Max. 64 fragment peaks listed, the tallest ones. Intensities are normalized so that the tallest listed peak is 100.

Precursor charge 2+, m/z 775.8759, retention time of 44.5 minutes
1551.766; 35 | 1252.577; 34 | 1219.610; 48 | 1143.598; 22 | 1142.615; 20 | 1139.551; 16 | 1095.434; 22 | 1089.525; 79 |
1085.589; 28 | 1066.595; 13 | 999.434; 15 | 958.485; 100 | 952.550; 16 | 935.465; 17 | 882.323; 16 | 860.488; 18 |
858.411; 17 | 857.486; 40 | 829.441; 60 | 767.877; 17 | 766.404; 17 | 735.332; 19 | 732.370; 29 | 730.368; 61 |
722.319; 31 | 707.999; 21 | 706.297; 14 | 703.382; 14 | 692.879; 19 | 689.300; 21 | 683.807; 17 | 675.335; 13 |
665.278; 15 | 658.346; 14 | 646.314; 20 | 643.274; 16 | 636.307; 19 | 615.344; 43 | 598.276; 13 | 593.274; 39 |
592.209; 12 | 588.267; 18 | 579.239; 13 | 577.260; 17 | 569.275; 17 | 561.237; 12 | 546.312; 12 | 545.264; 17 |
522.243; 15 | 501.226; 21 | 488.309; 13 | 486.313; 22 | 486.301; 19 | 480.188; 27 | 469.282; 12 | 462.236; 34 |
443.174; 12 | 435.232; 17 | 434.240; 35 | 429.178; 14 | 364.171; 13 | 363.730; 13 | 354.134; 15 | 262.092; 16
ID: LANYMEVDEPTLR (confidence 0.99)
Modified residues: none
Formula: C67H107N17O23S
Precursor error: -4.8 ppm
Intensity explained: 41%
Bonds covered: 8 of 12
Order not fixed by the main ion series: L1-A2, P10-R13
Ion assignments:
486.30,y4+
615.34,y5+
730.37,y6+
829.44,y7+
958.49,y8+
1089.53,y9+
545.26,y9++
1252.58,y10+
683.81,y11++
462.24,b4+
593.27,b5+
722.32,b6+
469.28,y4-NH3+
434.24,a4+
443.17,int(DEPT)
480.19,int(ANYM)

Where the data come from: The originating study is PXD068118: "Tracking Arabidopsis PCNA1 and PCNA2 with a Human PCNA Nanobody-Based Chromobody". The sample derives from Arabidopsis thaliana. Sample conditions: material: flower buds; genotype: pPCNA1-PCNA1-TagRFP expressing; treatment: pull-down with RFP-Trap; extract: formaldehyde cross-linked RFP-Trap immunoprecipitate. The digestion used trypsin. Measurements were performed with timsTOF Pro 2 as the instrument.